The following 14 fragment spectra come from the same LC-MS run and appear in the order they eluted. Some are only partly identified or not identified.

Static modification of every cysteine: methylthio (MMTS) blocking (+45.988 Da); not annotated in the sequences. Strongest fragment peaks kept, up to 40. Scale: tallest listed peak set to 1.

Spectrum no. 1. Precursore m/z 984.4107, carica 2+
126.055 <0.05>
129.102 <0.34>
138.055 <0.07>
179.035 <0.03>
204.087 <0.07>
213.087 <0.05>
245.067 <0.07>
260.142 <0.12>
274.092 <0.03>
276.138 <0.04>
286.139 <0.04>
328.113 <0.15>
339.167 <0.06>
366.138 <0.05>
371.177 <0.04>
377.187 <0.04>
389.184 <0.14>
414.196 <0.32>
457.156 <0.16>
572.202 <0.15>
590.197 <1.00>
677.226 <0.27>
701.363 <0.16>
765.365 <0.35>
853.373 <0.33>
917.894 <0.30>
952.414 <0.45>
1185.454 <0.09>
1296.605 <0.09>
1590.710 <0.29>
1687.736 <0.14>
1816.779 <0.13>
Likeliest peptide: MKETM[Oxidation]KPSVENSPDDED
Estimated probability: 0.99
Peptide ends: one end was not made by the enzyme
Assigned peaks: internal PD at 213.087, b2 at 260.142, internal M[Oxidation]K at 276.138, internal PDD at 328.113, b3-H2O at 371.177, internal TM[Oxidation]K at 377.187, b3 at 389.184, internal PDDE at 457.156, y5 at 590.197, y6 at 677.226, b6-CH4SO at 701.363, b6 at 765.365, b15 2+ at 853.373, b16 2+ at 917.894, precursor-CH4SO 2+ at 952.414, y11-H2O at 1185.454, b14 at 1590.710, b15-H2O at 1687.736, b16-H2O at 1816.779

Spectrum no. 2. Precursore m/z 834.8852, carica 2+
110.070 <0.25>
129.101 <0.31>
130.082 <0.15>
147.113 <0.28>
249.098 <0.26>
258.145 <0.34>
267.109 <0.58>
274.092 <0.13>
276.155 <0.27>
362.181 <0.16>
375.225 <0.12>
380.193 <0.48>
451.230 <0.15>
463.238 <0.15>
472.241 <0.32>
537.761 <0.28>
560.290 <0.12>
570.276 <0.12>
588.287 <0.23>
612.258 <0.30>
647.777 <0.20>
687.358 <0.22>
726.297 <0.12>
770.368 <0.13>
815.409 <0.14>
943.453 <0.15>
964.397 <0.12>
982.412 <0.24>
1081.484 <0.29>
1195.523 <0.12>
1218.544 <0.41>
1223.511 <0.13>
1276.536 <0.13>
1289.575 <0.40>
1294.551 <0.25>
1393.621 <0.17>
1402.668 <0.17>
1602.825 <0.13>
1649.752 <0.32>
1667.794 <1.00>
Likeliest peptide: not identified

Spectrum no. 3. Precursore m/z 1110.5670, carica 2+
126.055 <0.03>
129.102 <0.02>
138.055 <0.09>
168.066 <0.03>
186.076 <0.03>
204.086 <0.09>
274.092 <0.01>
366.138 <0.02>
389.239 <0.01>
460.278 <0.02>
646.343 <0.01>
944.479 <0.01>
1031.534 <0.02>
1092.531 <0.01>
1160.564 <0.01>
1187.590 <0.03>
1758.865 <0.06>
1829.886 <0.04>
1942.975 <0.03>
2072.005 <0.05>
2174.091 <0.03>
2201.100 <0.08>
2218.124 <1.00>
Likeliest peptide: TTEEARKELEGAGLSGEALEK with an M+2 precursor
Estimated probability: 0.90
Assigned peaks: y1-H2O at 129.102, y3 at 389.239, y4 at 460.278, y6 at 646.343, y11 at 1031.534, y12 at 1160.564, b10 at 1187.590, b17 at 1758.865, b18 at 1829.886, b19 at 1942.975, b20 at 2072.005, precursor at 2218.124

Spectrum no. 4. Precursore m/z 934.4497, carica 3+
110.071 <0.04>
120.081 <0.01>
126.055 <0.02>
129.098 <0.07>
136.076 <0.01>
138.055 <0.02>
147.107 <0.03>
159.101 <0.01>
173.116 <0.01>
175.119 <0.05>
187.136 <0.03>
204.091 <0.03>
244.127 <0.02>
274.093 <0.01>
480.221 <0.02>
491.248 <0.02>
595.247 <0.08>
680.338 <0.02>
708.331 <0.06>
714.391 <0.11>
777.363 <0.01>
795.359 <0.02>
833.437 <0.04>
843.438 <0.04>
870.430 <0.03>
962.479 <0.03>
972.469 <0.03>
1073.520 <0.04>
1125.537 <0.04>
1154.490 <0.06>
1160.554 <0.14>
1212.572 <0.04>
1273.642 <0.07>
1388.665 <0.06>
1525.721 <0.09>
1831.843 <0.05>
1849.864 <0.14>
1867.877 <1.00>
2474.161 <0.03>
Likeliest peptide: IKDVNDNAPTLEM[Oxidation]ESYEGSVVENTK with an M+3 precursor
Estimated probability: 0.85
Runners-up: IKDVNDNAP[Oxidation]TLEMESYEGSVVENTK with an M+3 precursor - 0.05
These differ only in where the modification sits.
Assigned peaks (first sequence): immonium Y at 136.076, y4 at 491.248, y8 at 833.437, b8 at 870.430, y9 at 962.479, y10 at 1125.537, y11 at 1212.572, y16 at 1831.843

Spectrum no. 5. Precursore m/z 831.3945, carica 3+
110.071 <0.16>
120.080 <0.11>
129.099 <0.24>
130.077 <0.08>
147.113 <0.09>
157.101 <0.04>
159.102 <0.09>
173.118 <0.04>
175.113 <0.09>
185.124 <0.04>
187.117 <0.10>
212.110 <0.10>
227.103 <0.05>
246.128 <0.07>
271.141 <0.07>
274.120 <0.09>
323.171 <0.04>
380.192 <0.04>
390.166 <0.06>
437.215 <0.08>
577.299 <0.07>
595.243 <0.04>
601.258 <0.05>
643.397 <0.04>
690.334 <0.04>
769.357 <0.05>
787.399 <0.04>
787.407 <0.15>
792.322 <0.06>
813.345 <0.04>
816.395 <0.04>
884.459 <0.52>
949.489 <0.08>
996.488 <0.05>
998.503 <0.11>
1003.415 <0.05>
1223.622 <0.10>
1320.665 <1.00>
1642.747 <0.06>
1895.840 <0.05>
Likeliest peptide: SWEPEYPNPAPPQNPPSGVSQGR with an M+1 precursor
Estimated probability: 0.90
Assigned peaks: internal EP at 227.103, a2 at 246.128, b2 at 274.120, internal PPQ at 323.171, internal PNPA at 380.192, internal PEY at 390.166, internal PPQN at 437.215, y8 at 787.407, b6 at 792.322, y9 at 884.459, y19 2+ at 996.488, y10 at 998.503, b8 at 1003.415, y12 at 1223.622, y13 at 1320.665

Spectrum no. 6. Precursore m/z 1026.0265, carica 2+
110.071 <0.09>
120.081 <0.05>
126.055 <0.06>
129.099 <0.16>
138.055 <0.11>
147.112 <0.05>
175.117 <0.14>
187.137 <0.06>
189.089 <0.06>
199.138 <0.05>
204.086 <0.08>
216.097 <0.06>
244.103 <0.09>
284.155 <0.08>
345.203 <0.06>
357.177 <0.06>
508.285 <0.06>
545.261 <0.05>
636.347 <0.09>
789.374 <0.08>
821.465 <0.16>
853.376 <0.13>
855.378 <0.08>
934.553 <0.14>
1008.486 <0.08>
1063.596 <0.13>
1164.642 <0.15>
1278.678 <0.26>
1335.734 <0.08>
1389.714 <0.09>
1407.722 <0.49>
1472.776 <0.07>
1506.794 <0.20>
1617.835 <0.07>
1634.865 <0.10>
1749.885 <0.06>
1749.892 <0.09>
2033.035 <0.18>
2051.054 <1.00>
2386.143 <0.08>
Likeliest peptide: STIDQVENTELGK[Methyl]QYGVR
Estimated probability: 0.25
Runners-up: STIDQVENTELGKQYGVR[Methyl] - 0.25
These differ only in where the modification sits.
Assigned peaks (first sequence): y1 at 175.117, b2 at 189.089, internal NT at 216.097, b3-H2O at 284.155, internal IDQ at 357.177, b5 at 545.261, y7 at 821.465, y8 at 934.553, y9 at 1063.596, y10 at 1164.642, y11 at 1278.678, y12-H2O at 1389.714, y12 at 1407.722, y13 at 1506.794, y14-NH3 at 1617.835, y14 at 1634.865, y15 at 1749.885, precursor at 2051.054

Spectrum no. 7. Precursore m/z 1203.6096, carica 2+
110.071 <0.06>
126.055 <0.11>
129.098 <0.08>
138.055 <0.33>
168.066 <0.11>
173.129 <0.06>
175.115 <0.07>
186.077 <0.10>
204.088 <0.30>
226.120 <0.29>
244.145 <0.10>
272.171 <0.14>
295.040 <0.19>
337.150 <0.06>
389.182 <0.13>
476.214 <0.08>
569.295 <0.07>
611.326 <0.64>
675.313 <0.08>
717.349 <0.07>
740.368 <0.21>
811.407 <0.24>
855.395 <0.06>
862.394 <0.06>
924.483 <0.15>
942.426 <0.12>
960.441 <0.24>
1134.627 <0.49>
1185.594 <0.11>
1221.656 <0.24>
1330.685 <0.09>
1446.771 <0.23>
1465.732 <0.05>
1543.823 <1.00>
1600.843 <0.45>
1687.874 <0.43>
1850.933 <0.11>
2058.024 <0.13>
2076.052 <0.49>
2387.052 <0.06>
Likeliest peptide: SLEPQYSGPPQSPLLAEPQNPR with an M+1 precursor
Estimated probability: 0.99
Assigned peaks: a2 at 173.129, internal PQ at 226.120, y2 at 272.171, internal PQY at 389.182, internal PQYS at 476.214, y5 at 611.326, y6 at 740.368, y7 at 811.407, b8 at 862.394, y8 at 924.483, b9-NH3 at 942.426, y10 at 1134.627, y11 at 1221.656, y13 at 1446.771, y14 at 1543.823, y15 at 1600.843, y16 at 1687.874, y17 at 1850.933, y19-H2O at 2058.024, y19 at 2076.052

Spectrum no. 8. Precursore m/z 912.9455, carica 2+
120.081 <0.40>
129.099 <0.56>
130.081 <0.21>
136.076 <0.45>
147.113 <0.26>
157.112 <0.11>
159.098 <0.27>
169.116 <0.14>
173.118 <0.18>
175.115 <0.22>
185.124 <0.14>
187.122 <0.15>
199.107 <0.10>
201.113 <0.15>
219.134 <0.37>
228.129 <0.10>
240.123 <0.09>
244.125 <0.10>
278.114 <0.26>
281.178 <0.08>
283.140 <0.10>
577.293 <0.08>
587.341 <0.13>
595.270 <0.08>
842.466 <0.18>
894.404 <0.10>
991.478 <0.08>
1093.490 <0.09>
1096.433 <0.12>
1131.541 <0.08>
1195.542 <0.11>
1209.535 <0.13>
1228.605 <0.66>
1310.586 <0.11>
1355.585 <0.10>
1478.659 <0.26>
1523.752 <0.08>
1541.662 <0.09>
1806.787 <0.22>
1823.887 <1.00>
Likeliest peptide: YNLGFPSSDGPTPETLK with an M+2 precursor
Estimated probability: 0.90
Assigned peaks: immonium F at 120.081, immonium Y at 136.076, y1 at 147.113, b2 at 278.114, y5 at 587.341, y8 at 842.466, y12 at 1228.605

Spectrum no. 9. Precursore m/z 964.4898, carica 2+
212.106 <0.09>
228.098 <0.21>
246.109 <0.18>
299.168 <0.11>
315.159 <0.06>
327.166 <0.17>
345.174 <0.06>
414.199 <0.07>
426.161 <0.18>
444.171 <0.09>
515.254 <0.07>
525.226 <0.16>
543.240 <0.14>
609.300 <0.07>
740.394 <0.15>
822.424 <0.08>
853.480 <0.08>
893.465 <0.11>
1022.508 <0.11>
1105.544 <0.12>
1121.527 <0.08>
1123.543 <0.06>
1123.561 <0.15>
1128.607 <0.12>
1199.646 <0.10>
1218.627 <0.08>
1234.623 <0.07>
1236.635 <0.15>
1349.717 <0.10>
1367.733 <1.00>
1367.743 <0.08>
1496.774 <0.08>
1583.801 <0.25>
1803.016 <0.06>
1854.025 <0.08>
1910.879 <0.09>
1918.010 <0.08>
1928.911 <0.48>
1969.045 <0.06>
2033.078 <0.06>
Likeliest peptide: SGTVSEPAAFQIGHAETLL
Estimated probability: 0.90
Peptide ends: one end was not made by the enzyme
Assigned peaks: b3-H2O at 228.098, b3 at 246.109, b4-H2O at 327.166, b4 at 345.174, b5-H2O at 414.199, b6-H2O at 543.240, y7 at 740.394, y8 at 853.480, y10 at 1128.607, y11 at 1199.646, y13-H2O at 1349.717, y13 at 1367.733, y14 at 1496.774, y15 at 1583.801

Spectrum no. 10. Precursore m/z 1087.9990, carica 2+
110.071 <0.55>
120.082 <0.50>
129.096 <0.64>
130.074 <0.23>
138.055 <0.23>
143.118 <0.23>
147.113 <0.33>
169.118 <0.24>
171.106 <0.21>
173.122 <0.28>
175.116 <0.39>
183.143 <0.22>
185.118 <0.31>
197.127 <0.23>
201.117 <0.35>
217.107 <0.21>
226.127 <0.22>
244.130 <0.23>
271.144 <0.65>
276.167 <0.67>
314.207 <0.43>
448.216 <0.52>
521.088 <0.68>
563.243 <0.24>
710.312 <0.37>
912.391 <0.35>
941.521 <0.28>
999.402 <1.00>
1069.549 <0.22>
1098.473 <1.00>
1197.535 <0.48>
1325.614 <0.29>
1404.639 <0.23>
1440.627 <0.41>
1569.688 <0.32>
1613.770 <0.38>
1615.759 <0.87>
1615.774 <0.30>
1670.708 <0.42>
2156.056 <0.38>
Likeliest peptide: GILGYTEDQVVSSDFN[Deamidated]GDTR with an M+1 precursor
Estimated probability: 0.90
Assigned peaks: immonium F at 120.082, a2 at 143.118, y2 at 276.167, y4 at 448.216, y5 at 563.243, y6 at 710.312, y9 at 999.402, y10 at 1098.473, y11 at 1197.535, y13 at 1440.627, y15 at 1670.708

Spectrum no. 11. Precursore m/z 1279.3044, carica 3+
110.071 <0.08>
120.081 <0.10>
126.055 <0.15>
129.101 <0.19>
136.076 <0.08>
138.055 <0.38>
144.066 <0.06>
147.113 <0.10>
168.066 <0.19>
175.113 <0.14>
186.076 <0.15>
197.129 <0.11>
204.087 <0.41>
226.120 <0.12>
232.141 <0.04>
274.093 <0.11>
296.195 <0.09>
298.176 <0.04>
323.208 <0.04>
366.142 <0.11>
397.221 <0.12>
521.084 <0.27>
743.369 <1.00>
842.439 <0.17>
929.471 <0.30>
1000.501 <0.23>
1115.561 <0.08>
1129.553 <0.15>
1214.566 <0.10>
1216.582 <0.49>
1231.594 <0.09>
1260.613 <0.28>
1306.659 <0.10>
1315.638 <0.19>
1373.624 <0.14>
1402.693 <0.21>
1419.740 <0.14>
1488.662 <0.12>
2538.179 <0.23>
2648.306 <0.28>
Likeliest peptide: VTITLTDVNDNPPKFPQSVYAMSVSEASVPGEEVGR with an M+2 precursor
Estimated probability: 0.75
Runners-up: VTITLTDVNDN[Deamidated]PPKFPQSVYAMSVSEASVPGEEVGR with an M+1 precursor - 0.05; VTITLTDVN[Deamidated]DNPPKFPQSVYAMSVSEASVPGEEVGR with an M+1 precursor - 0.05
The extra dalton could be deamidation or an isotope peak.
Assigned peaks (first sequence): immonium F at 120.081, immonium Y at 136.076, internal VP at 197.129, internal PQ at 226.120, y2 at 232.141, b3-H2O at 296.195, internal PPK at 323.208, y7 at 743.369, y8 at 842.439, y9 at 929.471, y10 at 1000.501, y11 at 1129.553, y12 at 1216.582, y14 at 1402.693, y25 at 2648.306

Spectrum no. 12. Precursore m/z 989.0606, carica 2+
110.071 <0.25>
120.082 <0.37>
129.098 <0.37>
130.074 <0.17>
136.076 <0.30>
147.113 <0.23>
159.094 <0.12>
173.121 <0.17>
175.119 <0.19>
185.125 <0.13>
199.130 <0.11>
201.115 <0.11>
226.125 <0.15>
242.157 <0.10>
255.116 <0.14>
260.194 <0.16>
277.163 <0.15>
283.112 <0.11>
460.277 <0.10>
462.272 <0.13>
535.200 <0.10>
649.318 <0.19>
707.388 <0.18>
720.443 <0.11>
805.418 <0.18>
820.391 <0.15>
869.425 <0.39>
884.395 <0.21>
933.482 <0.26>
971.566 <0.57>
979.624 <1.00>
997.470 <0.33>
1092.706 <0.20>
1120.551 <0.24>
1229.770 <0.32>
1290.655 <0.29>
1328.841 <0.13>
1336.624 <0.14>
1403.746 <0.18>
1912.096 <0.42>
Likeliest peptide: M[Oxidation]SN[Deamidated]GQLVHLPPVILAELK with an M+1 precursor
Estimated probability: 0.85
Runners-up: M[Oxidation]SNGQ[Deamidated]LVHLPPVILAELK with an M+1 precursor - 0.05
Assigned peaks (first sequence): immonium H at 110.071, y1 at 147.113, y2 at 260.194, y4 at 460.277, b8 at 884.395, b9-CH4SO at 933.482, y9 at 979.624, b9 at 997.470, y10 at 1092.706, y11 at 1229.770, b12 at 1290.655, y12 at 1328.841, b13 at 1403.746

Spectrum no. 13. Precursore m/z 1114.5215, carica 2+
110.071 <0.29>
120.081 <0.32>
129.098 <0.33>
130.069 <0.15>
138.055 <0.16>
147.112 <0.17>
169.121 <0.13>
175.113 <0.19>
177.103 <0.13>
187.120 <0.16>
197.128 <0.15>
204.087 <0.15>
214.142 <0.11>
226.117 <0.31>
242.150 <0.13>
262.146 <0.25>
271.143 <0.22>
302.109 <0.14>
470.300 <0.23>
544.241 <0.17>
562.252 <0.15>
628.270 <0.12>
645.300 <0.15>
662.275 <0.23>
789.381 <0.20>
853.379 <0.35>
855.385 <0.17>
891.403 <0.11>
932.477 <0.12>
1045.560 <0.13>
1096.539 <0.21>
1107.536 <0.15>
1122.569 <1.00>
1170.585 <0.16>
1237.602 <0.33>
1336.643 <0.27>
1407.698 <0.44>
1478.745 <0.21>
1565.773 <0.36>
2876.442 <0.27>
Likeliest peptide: DEGFNVSAAVDPATGFVFGGNR with an M+1 precursor
Estimated probability: 0.90
Assigned peaks: immonium F at 120.081, internal AAV at 242.150, b6 at 662.275, y11 at 1122.569, y12 at 1237.602, y13 at 1336.643, y14 at 1407.698, y15 at 1478.745, y16 at 1565.773

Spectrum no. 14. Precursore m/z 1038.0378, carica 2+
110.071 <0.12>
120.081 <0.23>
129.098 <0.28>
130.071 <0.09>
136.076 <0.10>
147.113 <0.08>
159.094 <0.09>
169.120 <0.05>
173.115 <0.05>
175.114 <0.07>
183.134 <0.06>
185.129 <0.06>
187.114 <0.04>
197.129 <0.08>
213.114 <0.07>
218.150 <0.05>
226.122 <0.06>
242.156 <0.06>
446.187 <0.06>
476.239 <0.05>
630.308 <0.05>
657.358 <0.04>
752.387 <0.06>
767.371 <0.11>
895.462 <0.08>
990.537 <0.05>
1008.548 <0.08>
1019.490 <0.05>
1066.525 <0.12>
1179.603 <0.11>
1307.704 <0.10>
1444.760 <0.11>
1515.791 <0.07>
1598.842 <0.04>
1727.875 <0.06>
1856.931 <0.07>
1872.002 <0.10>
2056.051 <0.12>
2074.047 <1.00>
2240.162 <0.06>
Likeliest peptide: SDKDLAHKIWQYLEEAK with an M+1 precursor
Estimated probability: 0.99
Assigned peaks: immonium H at 110.071, immonium Y at 136.076, y1 at 147.113, immonium W at 159.094, internal LA at 185.129, y2 at 218.150, b4 at 446.187, y4 at 476.239, b6 at 630.308, y6 at 752.387, b7 at 767.371, b8 at 895.462, b9-H2O at 990.537, b9 at 1008.548, y8 at 1066.525, y9 at 1179.603, y10 at 1307.704, y11 at 1444.760, y12 at 1515.791, b13 at 1598.842, b14 at 1727.875, b15 at 1856.931, y15 at 1872.002

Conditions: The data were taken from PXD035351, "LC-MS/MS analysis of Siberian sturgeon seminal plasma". The origin of the sample is Acipenser baerii. Digestion: trypsin. The experiment used Orbitrap Exploris 480 as its mass spectrometer.